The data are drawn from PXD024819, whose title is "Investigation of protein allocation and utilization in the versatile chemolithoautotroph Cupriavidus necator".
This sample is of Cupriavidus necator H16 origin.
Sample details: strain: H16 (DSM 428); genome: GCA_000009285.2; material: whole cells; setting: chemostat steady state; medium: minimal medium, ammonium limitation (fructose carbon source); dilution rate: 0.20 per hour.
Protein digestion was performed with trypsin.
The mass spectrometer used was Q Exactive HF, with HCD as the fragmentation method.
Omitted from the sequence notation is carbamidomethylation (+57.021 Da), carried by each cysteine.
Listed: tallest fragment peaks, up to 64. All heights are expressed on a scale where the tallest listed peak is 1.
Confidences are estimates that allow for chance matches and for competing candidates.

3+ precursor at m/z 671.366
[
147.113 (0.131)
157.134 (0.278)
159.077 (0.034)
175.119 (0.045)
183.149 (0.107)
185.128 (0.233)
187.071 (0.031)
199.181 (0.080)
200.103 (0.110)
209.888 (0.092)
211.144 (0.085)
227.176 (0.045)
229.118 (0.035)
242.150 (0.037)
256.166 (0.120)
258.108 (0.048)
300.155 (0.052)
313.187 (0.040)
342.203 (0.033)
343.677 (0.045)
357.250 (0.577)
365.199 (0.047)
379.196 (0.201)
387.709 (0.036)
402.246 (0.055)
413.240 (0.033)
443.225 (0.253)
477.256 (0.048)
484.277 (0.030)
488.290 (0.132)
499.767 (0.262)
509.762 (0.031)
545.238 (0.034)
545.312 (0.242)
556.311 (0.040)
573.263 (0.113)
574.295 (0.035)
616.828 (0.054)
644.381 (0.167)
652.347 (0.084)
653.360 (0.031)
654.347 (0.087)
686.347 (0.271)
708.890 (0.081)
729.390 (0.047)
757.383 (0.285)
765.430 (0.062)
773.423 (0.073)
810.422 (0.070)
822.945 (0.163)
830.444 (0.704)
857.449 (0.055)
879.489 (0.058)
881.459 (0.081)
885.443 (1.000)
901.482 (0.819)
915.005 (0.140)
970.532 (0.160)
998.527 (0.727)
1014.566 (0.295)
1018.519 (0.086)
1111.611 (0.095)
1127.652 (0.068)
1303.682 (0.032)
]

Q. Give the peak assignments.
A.
- y1, 147.11
- GE-CO internal, 159.08
- PI-CO internal, 183.15
- GE internal, 187.07
- LI-CO internal, 199.18
- AQ internal, 200.10
- PI internal, 211.14
- LI internal, 227.18
- EV internal, 229.12
- QL internal, 242.15
- AGE internal, 258.11
- LAQ internal, 313.19
- b6 2+, 343.68
- y3, 357.25
- b7 2+, 379.20
- b8 2+, 443.23
- y4, 488.29
- b9 2+, 499.77
- y5, 545.31
- b10 2+, 556.31
- b5, 573.26
- y6, 644.38
- b6, 686.35
- a7, 729.39
- b7, 757.38
- y7, 773.42
- y8, 830.44
- a8, 857.45
- b8, 885.44
- y9, 901.48
- a9, 970.53
- b9, 998.53
- y10, 1014.57
- b10, 1111.61
- y11, 1127.65

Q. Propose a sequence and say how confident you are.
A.
1) ARSEELAQLIAGEVGMPIK, confident, 99%
Further peaks fit a co-eluting peptide: AIAIDLLATLHAHVGDLNR [z=3] - y1 175.12, b2 185.13, b3 256.17, y3 402.25, b5 484.28, y5 574.30, y7 810.42, y8 881.46, y9 1018.52, y12 1303.68